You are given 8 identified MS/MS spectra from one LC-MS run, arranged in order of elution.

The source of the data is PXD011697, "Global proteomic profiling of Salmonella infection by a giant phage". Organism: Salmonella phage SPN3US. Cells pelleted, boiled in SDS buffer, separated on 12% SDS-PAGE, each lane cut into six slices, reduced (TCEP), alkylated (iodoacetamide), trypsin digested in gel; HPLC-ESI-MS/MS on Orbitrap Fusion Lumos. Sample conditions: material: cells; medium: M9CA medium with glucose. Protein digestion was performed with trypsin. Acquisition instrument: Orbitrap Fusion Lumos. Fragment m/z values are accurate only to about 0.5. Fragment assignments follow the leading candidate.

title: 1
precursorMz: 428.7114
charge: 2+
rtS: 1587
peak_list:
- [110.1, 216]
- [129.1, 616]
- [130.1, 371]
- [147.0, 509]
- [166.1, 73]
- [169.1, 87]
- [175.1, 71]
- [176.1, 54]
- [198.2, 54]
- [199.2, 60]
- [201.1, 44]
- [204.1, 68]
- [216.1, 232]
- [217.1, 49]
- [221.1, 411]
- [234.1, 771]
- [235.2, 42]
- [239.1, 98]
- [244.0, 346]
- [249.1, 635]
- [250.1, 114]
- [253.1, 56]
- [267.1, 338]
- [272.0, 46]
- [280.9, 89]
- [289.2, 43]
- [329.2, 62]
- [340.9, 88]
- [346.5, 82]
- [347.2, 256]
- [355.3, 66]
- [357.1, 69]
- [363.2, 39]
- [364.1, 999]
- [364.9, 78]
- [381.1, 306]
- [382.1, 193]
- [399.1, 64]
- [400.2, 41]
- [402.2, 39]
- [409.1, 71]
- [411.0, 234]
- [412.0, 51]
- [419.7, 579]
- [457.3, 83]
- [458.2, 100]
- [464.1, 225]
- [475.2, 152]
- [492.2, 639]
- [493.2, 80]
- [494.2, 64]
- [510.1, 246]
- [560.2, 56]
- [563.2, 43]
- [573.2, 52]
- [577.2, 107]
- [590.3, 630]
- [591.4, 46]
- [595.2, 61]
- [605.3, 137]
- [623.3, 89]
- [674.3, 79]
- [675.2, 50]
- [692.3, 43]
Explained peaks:
- 147.0: y1
- 234.1: y2
- 347.2: y3
- 475.2: y4
- 590.3: y5
- 267.1: b2
- 382.1: b3
- 510.1: b4
- 623.3: b5
- 129.1: y1-18
- 216.1: y2-18
- 329.2: y3-18
- 457.3: y4-18
- 458.2: y4-17
- 573.2: y5-17
- 249.1: b2-18
- 492.2: b4-18
- 605.3: b5-18
- 692.3: b6-18
- 239.1: a2
- 595.2: a5
- 364.1: b3-18 or y6^2+
- 419.7: precursor-18^2+
- 110.1: imm. H
- 591.4: y5 M+1
Likeliest peptide: EHDQISK
Confidence: 99%
Chemical formula: C35H57N11O14 | Theoretical neutral mass: 855.4086 Da | Mass error: -0.5 ppm | Intensity explained: 66% | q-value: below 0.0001

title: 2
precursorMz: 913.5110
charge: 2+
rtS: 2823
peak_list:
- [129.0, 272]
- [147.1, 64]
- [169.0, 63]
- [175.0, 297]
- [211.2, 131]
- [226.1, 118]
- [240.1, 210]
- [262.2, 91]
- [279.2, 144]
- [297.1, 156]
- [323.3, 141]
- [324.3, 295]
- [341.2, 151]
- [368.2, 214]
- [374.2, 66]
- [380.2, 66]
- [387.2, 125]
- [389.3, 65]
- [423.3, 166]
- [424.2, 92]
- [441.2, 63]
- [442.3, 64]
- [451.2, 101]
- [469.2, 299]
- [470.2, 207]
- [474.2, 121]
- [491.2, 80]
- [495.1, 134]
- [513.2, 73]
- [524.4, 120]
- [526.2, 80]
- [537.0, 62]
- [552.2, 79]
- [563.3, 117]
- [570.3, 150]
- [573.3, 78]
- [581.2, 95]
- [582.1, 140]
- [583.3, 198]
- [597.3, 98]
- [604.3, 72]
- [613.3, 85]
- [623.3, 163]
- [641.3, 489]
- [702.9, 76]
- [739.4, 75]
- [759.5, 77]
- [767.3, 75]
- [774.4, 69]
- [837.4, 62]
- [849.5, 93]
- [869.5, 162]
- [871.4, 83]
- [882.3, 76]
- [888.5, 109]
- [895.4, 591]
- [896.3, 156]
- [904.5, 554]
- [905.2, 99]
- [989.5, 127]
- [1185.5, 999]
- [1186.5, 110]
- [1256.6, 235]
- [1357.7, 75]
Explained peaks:
- 175.0: y1
- 389.3: y3
- 604.3: y5
- 888.5: y8
- 989.5: y9
- 495.1: y9^2+
- 1185.5: y11
- 1256.6: y12
- 1357.7: y13
- 849.5: y17^2+
- 226.1: b2
- 297.1: b3
- 368.2: b4
- 469.2: b5
- 570.3: b6
- 641.3: b7
- 837.4: b9
- 871.4: y8-17
- 279.2: b3-18
- 451.2: b5-18
- 552.2: b6-18
- 623.3: b7-18
- 441.2: a5
- 613.3: a7
- 904.5: precursor-18^2+
- 1186.5: y11 M+1
Likeliest peptide: KPAATTAPVTGQVQSLTR
Confidence: 99%
Chemical formula: C78H136N24O26 | Theoretical neutral mass: 1825.0058 Da | Mass error: +0.9 ppm | Intensity explained: 51% | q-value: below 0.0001

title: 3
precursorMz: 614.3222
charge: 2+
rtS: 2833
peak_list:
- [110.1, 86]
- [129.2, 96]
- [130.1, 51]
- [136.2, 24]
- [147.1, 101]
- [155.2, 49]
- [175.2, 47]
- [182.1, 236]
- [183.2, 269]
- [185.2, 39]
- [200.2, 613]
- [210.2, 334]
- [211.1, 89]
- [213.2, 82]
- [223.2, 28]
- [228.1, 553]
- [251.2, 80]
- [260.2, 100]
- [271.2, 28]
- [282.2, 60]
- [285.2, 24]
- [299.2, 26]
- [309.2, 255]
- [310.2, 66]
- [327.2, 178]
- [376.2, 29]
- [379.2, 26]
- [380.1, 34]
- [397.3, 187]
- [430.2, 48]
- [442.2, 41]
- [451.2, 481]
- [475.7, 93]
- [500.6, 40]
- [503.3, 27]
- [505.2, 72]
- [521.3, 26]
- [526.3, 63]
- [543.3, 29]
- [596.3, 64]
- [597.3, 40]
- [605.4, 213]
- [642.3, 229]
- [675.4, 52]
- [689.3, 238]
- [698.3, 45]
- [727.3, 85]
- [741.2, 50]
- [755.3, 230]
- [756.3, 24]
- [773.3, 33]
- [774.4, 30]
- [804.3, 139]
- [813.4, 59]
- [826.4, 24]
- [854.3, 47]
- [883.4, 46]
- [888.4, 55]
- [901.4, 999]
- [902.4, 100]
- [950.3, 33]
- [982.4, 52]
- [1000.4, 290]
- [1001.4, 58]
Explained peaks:
- 147.1: y1
- 260.2: y2
- 397.3: y3
- 526.3: y4
- 689.3: y5
- 804.3: y6
- 901.4: y7
- 451.2: y7^2+
- 1000.4: y8
- 228.1: b2
- 327.2: b3
- 129.2: y1-18
- 379.2: y3-18
- 380.1: y3-17
- 883.4: y7-18
- 982.4: y8-18
- 210.2: b2-18
- 309.2: b3-18
- 521.3: b5-18
- 813.4: b7-18
- 200.2: a2
- 299.2: a3
- 605.4: precursor-18^2+
- 110.1: imm. H
- 136.2: imm. Y
- 902.4: y7 M+1
- 1001.4: y8 M+1
Likeliest peptide: QVVPDYEHLK
Confidence: 99%
Chemical formula: C56H86N14O17 | Theoretical neutral mass: 1226.6295 Da | Mass error: +0.3 ppm | Intensity explained: 68% | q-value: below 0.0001

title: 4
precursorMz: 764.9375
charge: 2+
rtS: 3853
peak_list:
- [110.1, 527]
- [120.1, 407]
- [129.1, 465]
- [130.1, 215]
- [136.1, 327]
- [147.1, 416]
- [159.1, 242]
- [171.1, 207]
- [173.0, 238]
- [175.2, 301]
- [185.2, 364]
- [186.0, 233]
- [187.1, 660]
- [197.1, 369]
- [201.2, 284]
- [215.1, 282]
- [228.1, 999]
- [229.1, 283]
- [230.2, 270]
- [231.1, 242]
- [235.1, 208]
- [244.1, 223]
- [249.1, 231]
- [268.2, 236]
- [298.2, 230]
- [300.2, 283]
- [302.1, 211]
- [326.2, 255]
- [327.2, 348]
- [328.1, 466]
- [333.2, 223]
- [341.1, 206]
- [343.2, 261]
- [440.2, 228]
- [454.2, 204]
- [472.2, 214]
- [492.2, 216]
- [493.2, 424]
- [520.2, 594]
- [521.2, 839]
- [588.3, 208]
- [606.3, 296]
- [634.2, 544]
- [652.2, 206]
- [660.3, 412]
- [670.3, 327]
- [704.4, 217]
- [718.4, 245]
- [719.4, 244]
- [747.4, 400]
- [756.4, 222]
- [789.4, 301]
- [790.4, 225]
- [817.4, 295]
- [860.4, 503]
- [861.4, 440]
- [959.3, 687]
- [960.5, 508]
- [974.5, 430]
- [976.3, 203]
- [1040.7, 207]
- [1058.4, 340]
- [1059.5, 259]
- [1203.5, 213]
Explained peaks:
- 147.1: y1
- 718.4: y7
- 789.4: y8
- 860.4: y9
- 228.1: b2
- 327.2: b3
- 129.1: y1-18
- 302.1: y3-17
Likeliest peptide: INVTQLAAAQSLATK
Confidence: 90%
Chemical formula: C66H117N19O22 | Theoretical neutral mass: 1527.8621 Da | Mass error: -1.1 ppm | Intensity explained: 16% | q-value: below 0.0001

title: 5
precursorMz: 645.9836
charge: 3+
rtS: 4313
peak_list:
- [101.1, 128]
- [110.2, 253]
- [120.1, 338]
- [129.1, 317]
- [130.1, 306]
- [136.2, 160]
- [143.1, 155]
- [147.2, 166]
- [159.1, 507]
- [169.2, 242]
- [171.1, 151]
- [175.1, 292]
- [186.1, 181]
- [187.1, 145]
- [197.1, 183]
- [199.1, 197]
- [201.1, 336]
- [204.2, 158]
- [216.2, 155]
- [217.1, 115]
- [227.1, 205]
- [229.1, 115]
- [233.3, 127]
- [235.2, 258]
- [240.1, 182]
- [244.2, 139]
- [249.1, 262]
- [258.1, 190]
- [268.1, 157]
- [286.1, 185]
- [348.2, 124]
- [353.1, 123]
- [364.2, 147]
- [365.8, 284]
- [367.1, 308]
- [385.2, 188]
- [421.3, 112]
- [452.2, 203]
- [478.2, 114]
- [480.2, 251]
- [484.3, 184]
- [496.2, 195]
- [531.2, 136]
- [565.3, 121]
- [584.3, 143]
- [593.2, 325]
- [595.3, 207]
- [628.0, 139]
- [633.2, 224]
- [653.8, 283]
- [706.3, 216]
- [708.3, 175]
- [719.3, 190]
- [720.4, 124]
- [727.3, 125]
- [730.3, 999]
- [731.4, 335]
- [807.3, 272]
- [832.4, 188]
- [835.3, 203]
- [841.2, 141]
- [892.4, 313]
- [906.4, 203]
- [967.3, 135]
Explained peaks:
- 147.2: y1
- 204.2: y2
- 367.1: y3
- 496.2: y4
- 633.2: y5
- 730.3: y6
- 365.8: y6^2+
- 229.1: b2
- 480.2: b4
- 593.2: b5
- 706.3: b6
- 835.3: b7
- 892.4: b8
- 129.1: y1-18
- 186.1: y2-18
- 201.1: a2
- 565.3: a5
- 159.1: imm. W
- 731.4: y6 M+1
Likeliest peptide: DINHLLEGWQPHEYGK
Confidence: 99%
Chemical formula: C88H126N24O26 | Theoretical neutral mass: 1934.9275 Da | Mass error: +0.8 ppm | Intensity explained: 40% | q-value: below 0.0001

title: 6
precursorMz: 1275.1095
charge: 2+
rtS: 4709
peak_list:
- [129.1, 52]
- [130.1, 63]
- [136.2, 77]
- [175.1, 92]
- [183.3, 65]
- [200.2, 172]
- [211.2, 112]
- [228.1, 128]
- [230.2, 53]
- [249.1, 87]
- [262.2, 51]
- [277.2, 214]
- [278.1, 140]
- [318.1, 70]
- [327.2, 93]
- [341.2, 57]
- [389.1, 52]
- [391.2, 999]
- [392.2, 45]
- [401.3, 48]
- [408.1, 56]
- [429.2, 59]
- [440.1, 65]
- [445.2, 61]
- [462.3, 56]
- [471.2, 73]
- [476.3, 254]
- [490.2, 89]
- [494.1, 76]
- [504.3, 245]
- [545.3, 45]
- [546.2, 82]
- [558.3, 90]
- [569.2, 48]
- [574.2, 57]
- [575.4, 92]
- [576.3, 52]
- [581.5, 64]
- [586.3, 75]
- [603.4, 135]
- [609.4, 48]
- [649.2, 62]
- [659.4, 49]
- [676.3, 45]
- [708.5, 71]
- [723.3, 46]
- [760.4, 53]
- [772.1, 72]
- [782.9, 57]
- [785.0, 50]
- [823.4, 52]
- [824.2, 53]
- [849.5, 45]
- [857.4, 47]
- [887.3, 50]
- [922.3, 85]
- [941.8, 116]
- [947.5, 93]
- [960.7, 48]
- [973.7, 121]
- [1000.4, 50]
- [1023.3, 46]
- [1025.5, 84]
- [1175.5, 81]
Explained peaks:
- 494.1: y4
- 609.4: y5
- 887.3: y7
- 1000.4: y8
- 277.2: b2
- 391.2: b3
- 504.3: b4
- 603.4: b5
- 129.1: y1-18
- 130.1: y1-17
- 200.2: y2-18
- 586.3: b5-17
- 249.1: a2
- 476.3: a4
- 575.4: a5
- 136.2: imm. Y
- 392.2: b3 M+1
Likeliest peptide: LYNIVPYGIDESGKIDYDEM(ox)AK
Confidence: 90%
Chemical formula: C114H173N25O39S | Theoretical neutral mass: 2548.2043 Da | Mass error: +0.0 ppm | Intensity explained: 46% | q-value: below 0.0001

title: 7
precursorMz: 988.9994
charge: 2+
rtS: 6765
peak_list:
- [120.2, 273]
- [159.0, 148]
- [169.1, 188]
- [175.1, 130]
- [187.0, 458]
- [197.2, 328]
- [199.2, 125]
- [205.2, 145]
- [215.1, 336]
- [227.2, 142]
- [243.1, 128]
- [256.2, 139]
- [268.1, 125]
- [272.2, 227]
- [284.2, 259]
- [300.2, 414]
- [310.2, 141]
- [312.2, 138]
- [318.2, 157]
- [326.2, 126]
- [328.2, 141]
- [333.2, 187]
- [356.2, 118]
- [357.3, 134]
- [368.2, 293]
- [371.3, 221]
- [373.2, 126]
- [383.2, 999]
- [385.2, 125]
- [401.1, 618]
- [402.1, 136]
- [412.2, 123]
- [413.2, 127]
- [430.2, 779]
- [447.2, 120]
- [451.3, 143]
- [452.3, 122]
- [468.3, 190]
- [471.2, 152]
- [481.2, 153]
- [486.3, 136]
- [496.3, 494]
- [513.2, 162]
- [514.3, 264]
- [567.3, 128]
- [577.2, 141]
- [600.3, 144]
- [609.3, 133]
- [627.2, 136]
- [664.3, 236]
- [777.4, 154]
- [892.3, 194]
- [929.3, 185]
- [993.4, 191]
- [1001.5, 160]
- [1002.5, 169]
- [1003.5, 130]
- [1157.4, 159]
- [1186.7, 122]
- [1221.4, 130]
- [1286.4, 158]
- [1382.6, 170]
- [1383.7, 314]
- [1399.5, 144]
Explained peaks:
- 333.2: y2
- 430.2: y3
- 577.2: y4
- 664.3: y5
- 777.4: y6
- 892.3: y7
- 993.4: y8
- 1221.4: y10
- 187.0: b2
- 300.2: b3
- 401.1: b4
- 514.3: b5
- 627.2: b6
- 412.2: y3-18
- 413.2: y3-17
- 169.1: b2-18
- 383.2: b4-18
- 496.3: b5-18
- 609.3: b6-18
- 1382.6: b13-18
- 272.2: a3
- 373.2: a4
- 486.3: a5
- 402.1: b4 M+1
Likeliest peptide: GELTIIEDLTDLSM(ox)PWK
Confidence: 99%
Chemical formula: C88H141N19O30S | Theoretical neutral mass: 1975.9812 Da | Mass error: +1.5 ppm | Intensity explained: 50% | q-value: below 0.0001

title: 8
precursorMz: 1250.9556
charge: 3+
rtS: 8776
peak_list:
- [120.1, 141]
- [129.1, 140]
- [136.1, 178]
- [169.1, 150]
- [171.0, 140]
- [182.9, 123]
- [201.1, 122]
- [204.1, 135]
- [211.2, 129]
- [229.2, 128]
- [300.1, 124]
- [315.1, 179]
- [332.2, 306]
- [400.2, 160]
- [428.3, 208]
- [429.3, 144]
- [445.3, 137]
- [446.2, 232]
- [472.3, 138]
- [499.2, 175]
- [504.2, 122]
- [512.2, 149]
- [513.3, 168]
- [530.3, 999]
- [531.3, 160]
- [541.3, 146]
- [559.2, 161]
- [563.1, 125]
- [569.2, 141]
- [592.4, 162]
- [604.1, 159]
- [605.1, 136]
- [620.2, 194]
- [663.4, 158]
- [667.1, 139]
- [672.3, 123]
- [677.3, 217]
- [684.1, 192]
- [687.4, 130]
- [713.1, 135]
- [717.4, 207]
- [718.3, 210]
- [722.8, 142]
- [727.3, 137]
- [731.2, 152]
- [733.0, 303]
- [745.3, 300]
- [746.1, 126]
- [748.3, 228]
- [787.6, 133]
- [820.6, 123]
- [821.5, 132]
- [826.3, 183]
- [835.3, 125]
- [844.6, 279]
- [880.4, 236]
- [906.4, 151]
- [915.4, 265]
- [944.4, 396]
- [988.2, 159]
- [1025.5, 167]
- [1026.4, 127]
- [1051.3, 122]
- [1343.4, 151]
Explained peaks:
- 332.2: y3
- 530.3: y5
- 677.3: y6
- 748.3: y7
- 944.4: y9
- 672.3: y13^2+
- 229.2: b2
- 559.2: b6
- 745.3: b7
- 915.4: b9
- 315.1: y3-17
- 541.3: b6-18
- 727.3: b7-18
- 717.4: a7
- 201.1: a2 or y2-17
- 136.1: imm. Y
- 746.1: b7 M+1
Likeliest peptide: DITGTAWVATTSASYGLAGAEVVSVGLNDPVAM(ox)PTNAK
Confidence: 90%
Chemical formula: C163H260N42O57S | Theoretical neutral mass: 3749.8458 Da | Mass error: -0.2 ppm | Intensity explained: 36% | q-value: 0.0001